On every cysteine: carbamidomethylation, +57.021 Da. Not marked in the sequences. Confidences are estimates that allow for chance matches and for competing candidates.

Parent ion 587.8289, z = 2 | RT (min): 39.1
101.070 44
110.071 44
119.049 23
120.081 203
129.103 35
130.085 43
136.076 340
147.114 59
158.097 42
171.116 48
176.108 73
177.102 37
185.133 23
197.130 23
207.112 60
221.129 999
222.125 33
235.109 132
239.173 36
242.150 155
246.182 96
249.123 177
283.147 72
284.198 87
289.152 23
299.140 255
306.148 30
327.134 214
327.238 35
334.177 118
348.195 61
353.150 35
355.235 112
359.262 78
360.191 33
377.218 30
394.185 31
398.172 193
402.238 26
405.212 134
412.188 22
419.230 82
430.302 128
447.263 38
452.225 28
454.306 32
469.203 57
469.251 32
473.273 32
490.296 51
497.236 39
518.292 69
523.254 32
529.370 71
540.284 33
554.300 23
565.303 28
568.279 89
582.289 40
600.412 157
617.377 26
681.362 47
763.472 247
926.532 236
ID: TFYYAVALVK
How sure: very strong, 99%
Formula: C59H87N11O14
Theoretical neutral mass: 1173.6434 Da
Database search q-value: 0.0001
Precursor neutral mass: 1173.643 Da
Stretches of unproven order: T1-F2
Labelled peaks: y1 (147.114), y2 (246.182), y3 (359.262), y4 (430.302), y5 (529.370), y6 (600.412), y7 (763.472), y8 (926.532), b2 (249.123), b3 (412.188), y1-H2O (129.103), y1-NH3 (130.085), a2 (221.129), internal YA-CO (207.112), internal YA (235.109), internal AVA (242.150), internal VAL (284.198), internal YY-CO (299.140), internal YY (327.134), internal YAV (334.177), internal AVAL (355.235), internal YYA (398.172), internal YAVA (405.212), internal YYAV (497.236), immonium F (120.081), immonium Y (136.076)

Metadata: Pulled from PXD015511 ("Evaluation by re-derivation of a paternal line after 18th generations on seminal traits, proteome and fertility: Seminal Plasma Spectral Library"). Source species: Oryctolagus cuniculus. Recorded for this sample: strain: paternal line R; material: seminal plasma; extract: 1D SDS-PAGE gel slices, in-gel trypsin digest. The proteins were cleaved with trypsin. Note that the instrument was TripleTOF 5600.